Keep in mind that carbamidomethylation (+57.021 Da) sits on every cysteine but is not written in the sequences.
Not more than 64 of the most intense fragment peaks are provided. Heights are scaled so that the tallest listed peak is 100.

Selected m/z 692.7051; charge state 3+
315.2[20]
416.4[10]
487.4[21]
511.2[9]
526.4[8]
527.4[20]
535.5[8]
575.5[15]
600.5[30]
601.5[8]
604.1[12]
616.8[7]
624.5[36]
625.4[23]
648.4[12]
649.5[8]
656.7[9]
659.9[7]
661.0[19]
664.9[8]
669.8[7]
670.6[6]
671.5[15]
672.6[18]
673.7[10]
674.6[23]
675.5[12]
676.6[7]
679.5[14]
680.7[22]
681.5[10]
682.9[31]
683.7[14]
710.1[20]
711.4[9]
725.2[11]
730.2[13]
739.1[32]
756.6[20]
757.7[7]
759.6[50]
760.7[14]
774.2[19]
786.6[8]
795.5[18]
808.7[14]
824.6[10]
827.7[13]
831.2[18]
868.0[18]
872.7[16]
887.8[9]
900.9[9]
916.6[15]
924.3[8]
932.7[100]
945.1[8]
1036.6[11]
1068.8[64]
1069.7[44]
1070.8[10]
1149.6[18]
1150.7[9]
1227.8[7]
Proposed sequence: VIESTQGLGNDLAGVLALQR and a sodium ion in place of a proton (+21.982 Da), position not fixed by the fragments
Probability: 0.90
Organism: Mus musculus
Assigned peaks: 416.4 (y3) | 487.4 (y4) | 600.5 (y5) | 601.5 (y5 M+1) | 624.5 (y12^2) | 661.0 (b13^2) | 710.1 (y14^2) | 730.2 (b15-H2O^2) | 739.1 (b15^2) | 756.6 (y7) | 757.7 (y7 M+1) | 774.2 (y15^2) | 786.6 (b16-H2O^2) | 795.5 (b16^2) | 824.6 (y16^2) | 827.7 (y8) | 831.2 (b17^2) | 868.0 (y17^2) | 887.8 (b18^2) | 932.7 (y18^2)

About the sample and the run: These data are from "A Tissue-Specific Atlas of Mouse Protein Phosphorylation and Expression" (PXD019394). This one is from Mus musculus. Part of a tissue atlas of mouse protein expression and phosphorylation across nine tissues. These runs hold brain protein expression profiled by GeLC-MS, with 12 gel slices, and testis phosphoproteome profiled by SCX fractionation and IMAC enrichment, with 12 fractions each injected twice. Experimental condition: run type: fraction series; material: brain; extract: whole proteome, in-gel tryptic digest; fraction: 2. Digestion of the proteins employed trypsin. How were the spectra acquired? On LTQ Orbitrap, using CID. Fragment tolerance: 0.5 m/z.